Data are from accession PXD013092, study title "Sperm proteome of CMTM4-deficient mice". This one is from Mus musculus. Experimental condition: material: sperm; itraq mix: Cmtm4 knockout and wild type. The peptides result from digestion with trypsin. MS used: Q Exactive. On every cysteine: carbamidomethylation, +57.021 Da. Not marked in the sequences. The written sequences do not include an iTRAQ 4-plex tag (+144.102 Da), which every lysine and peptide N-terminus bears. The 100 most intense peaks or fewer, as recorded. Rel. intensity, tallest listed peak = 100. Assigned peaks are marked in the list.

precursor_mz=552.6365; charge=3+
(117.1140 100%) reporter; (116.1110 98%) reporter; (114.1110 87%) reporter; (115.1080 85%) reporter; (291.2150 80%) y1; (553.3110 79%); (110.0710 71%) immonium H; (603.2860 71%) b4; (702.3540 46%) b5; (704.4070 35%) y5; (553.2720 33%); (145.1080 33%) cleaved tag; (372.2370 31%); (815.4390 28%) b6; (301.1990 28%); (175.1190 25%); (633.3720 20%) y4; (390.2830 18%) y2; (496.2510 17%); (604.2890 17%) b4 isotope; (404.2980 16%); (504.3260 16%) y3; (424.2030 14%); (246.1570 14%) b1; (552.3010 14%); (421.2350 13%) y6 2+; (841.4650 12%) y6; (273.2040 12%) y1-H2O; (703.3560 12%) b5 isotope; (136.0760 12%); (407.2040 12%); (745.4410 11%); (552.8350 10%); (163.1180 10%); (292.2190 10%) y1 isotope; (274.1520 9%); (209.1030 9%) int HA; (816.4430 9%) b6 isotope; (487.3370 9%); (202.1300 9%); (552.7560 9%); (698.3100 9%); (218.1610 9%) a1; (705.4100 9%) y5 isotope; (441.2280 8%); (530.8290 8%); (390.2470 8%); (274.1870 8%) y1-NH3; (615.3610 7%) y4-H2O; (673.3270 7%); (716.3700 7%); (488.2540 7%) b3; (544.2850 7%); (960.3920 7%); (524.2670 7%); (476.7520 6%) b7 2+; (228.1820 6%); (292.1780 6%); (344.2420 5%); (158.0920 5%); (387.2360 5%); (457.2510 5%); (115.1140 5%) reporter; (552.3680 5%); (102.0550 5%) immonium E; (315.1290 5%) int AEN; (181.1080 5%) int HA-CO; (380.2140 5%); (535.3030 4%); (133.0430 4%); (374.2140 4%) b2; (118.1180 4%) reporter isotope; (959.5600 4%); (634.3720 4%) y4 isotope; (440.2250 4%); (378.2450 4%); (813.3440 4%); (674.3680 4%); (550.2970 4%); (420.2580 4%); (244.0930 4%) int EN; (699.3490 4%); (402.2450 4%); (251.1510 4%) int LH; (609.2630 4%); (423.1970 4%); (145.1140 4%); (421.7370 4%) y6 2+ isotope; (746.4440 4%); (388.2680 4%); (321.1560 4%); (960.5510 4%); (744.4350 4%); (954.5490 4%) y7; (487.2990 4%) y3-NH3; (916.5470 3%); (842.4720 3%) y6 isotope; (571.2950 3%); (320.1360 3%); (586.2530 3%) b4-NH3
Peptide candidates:
#1 TQNDVLHAENVK | 0.99
Theoretical neutral mass: 1654.8882 Da | Error: -0.3 ppm | Share of listed intensity explained: 65% | Cleavages seen: 11 of 11 | Species: Mus musculus | Neutral mass: 1654.888 Da | Residues whose order the peaks leave open: none